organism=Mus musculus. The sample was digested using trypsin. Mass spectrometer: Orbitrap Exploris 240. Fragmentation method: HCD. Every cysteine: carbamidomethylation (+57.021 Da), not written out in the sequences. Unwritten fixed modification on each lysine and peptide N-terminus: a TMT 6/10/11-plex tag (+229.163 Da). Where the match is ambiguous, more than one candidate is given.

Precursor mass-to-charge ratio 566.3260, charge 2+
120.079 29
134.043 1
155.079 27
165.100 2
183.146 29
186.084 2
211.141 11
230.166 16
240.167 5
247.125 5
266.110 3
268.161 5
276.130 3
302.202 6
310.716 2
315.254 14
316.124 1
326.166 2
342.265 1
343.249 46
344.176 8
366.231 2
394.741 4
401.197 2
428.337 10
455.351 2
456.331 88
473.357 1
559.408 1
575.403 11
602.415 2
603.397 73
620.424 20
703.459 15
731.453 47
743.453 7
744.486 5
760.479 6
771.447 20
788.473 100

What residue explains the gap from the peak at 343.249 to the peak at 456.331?
gap=113.082; residue=leucine or isoleucine (L/I); residue mass=113.084

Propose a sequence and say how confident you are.
LIFQGPLD
Conf.: almost certain
Not ruled out: nothing close

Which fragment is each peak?
120.08 [Imm-F], 134.04 [y1], 155.08 [internal GP], 183.15 [internal PL-CO], 186.08 [internal QG], 211.14 [internal PL], 230.17 [whole tag], 247.13 [y2], 268.16 [internal GPL], 276.13 [internal FQ], 315.25 [a1], 326.17 [y3-H2O], 343.25 [b1], 344.18 [y3], 401.20 [y4], 428.34 [a2], 456.33 [b2], 575.40 [a3], 603.40 [b3], 703.46 [a4], 731.45 [b4], 760.48 [a5], 771.45 [b5-NH3], 788.47 [b5]

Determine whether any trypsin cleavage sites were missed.
No missed cleavages.

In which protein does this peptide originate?
E3 ubiquitin-protein ligase pellino homolog 1 (Peli1, Q8C669), residues 411 to 418 (not unique: other genes encoding it, 1).

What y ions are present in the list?
y1, y2, y3 and y4.